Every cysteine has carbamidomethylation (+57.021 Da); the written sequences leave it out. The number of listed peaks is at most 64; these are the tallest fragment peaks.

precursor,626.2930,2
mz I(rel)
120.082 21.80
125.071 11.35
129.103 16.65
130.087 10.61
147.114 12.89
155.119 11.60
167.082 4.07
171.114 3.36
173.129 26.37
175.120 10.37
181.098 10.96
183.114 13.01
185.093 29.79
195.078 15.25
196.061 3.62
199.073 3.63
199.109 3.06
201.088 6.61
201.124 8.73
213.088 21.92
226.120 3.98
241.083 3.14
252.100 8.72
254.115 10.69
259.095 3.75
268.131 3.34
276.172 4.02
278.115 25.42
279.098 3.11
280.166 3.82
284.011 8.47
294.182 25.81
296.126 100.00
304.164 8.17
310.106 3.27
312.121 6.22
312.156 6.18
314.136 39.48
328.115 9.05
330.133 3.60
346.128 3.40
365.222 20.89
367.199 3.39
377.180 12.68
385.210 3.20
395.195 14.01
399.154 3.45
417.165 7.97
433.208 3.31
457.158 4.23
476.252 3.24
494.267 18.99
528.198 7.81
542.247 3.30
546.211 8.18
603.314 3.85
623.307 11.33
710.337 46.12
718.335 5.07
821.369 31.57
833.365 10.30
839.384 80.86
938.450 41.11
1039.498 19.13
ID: DPTVESEEAFK, high
Calculated mass: 1250.5667 Da | Precursor error: +3.8 ppm | Taxon: Homo sapiens
Identified fragments:
120.082	Imm-F
129.103	y1-H2O
130.087	y1-NH3
147.114	y1
171.114	internal PT-CO
173.129	internal TV-CO
181.098	internal PT-H2O
183.114	internal TV-H2O
185.093	a2
195.078	b2-H2O
199.109	internal PT
201.088	internal EA
201.124	internal TV
213.088	b2
241.083	internal EE-H2O
259.095	internal EE
276.172	y2-H2O
294.182	y2
296.126	b3-H2O
312.121	internal EEA-H2O
312.156	y5 2+
314.136	b3
328.115	internal ESE-H2O
330.133	internal EEA
346.128	internal ESE
365.222	y3
395.195	b4-H2O
417.165	internal SEEA
476.252	y4-H2O
494.267	y4
542.247	b5
623.307	y5
710.337	y6
821.369	y7-H2O
839.384	y7
938.450	y8
1039.498	y9

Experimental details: The sample comes from Homo sapiens. Peptide fragmentation: HCD.